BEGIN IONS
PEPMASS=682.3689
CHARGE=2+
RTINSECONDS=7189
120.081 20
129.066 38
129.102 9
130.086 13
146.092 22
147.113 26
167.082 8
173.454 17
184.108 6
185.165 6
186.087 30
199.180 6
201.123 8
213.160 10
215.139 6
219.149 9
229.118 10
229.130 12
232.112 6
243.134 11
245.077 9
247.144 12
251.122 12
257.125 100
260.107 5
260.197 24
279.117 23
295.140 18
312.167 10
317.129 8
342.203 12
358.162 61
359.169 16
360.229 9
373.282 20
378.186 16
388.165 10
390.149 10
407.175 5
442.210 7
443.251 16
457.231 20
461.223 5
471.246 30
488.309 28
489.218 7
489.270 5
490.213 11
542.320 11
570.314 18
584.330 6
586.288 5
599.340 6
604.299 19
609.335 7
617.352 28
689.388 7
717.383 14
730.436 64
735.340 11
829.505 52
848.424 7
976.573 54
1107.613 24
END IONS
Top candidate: AGQMFVLEDLIK (99%)
Modified residues: none
Elemental formula: C62H102N14O18S
Calculated mass: 1362.7217 Da
Error: +1.1 ppm
Cleavages seen: 10 of 11
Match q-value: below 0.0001
Annotated peaks: 257.125 b3 | 730.436 y6 | 358.162 int LED | 976.573 y8 | 829.505 y7 | 129.066 b2 | 186.087 int GQ | 471.246 int LEDL | 617.352 y5 | 488.309 y4 | 147.113 y1 | 1107.613 y9 | 260.197 y2 | 279.117 int MF | 120.081 imm. F | 373.282 y3 | 457.231 int VLED | 378.186 int MFV | 130.086 y1-17 | 342.203 int VLE | 251.122 int MF-28 | 247.144 int FV | 229.130 a3 | 243.134 int LE | 213.160 int VL | 388.165 b4 | 229.118 int DL | 219.149 int FV-28 | 129.102 y1-18 | 360.229 int FVL | 245.077 int ED | 317.129 int GQM | 201.123 int DL-28 | 609.335 y10-18^2+ | 185.165 int VL-28 | 599.340 y5-18 | 215.139 int LE-28 | 232.112 int QM-28 | 489.270 int FVLE | 407.175 int QMF | 260.107 int QM

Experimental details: This sample is of Fusobacterium nucleatum subsp. nucleatum ATCC 23726 origin. The sample: strain: ATCC 23726; material: cells; genome: NZ_CP028109.1. Peptides were generated by digestion with trypsin. Instrument and fragmentation method: Orbitrap Fusion, HCD.